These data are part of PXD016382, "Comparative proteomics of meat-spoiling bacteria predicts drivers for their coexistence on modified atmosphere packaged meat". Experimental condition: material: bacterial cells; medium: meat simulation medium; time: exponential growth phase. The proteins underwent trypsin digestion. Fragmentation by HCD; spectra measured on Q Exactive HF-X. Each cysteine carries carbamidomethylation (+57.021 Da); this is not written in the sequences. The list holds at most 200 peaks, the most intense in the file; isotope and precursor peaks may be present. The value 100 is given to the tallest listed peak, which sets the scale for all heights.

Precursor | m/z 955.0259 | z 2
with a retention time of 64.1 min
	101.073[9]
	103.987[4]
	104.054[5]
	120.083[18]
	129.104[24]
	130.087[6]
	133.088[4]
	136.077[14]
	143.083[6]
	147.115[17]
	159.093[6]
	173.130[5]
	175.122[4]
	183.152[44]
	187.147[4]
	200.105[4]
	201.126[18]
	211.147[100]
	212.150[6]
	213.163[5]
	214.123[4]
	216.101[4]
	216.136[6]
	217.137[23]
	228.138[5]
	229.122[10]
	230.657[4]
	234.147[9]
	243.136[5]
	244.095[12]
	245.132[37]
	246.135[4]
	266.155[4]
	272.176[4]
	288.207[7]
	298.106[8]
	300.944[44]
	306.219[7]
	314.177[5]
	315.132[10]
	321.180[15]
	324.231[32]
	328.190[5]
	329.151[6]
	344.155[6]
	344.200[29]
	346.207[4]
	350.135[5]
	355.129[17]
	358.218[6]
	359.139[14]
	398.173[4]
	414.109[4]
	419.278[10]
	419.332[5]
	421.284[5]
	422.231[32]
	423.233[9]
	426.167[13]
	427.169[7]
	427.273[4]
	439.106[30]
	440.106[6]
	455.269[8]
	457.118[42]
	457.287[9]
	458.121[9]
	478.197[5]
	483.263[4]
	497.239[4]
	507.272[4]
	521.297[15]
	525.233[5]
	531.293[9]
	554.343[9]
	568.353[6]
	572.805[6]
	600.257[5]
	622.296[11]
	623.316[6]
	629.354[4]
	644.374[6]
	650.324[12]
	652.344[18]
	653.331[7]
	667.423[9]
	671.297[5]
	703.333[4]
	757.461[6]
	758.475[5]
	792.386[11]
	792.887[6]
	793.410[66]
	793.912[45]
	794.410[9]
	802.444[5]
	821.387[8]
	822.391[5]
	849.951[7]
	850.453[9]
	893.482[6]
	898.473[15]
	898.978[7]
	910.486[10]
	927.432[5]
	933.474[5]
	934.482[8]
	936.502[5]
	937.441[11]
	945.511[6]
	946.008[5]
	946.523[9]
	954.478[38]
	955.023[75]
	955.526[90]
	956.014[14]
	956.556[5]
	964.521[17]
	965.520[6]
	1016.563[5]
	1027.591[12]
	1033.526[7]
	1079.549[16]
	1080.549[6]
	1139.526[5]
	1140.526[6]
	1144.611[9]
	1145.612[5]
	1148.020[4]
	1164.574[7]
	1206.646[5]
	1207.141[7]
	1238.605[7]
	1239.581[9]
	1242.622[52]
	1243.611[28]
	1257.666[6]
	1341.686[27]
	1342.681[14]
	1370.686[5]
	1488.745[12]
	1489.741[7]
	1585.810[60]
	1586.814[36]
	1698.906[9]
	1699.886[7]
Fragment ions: y1 +K = 147.115, y2 +S = 234.147, y3 +S = 321.180, y4 +T = 422.231, y5 +V = 521.297, y6 +M = 652.344, y8 +QI = 893.482, y9 +A = 964.521, y10 +D = 1079.549, y11 +Y = 1242.622, y12 +V = 1341.686, y13 +F = 1488.745, y14 +P = 1585.810, y14++ = 793.410, y15 +L = 1698.906, y15++ = 849.951, y16++ +P = 898.473, b2 +IP = 211.147, b3 +L = 324.231, b4 +P = 421.284, b5 +F = 568.353, b6 +V = 667.423, b8 +YD = 945.511, b9 +A = 1016.563, b10 +Q = 1144.611, y1-H2O = 129.104, y1-NH3 = 130.087, y2-H2O = 216.136, b3-H2O = 306.219, a2 = 183.152, precursor++ = 955.023, internal VT-CO = 173.130, internal AQ = 200.105, internal VT = 201.126, internal PF-CO = 217.137, internal PF = 245.132, internal DAQ = 315.132, internal PFV = 344.200, internal LPF = 358.218, internal PLPF = 455.269, internal LPFV = 457.287, internal YDAQ = 478.197, internal PLPFV = 554.343, internal PFVYD = 622.296, imm(Q) = 101.073, imm(M) = 104.054, imm(F) = 120.083, imm(Y) = 136.077, b2 isotope = 212.150, internal PF isotope = 246.135, y4 isotope = 423.233, y14++ isotope = 793.912, y14++ 2nd isotope = 794.410, y15++ isotope = 850.453, y16++ isotope = 898.978, precursor++ isotope = 955.526, y9 isotope = 965.520, y10 isotope = 1080.549, b10 isotope = 1145.612, y12 isotope = 1342.681, y13 isotope = 1489.741, y14 isotope = 1586.814
Sequence: IPLPFVYDAQIMVTSSK, 0.99
PTMs: none | Calculated monoisotopic mass: 1908.0067 Da | Matched intensity: 63% | Source protein: Peptidase U32 family protein (RAK27_03600, A0AAW9JR09) | Taxon: Carnobacterium maltaromaticum | Precursor neutral mass: 1908.037 Da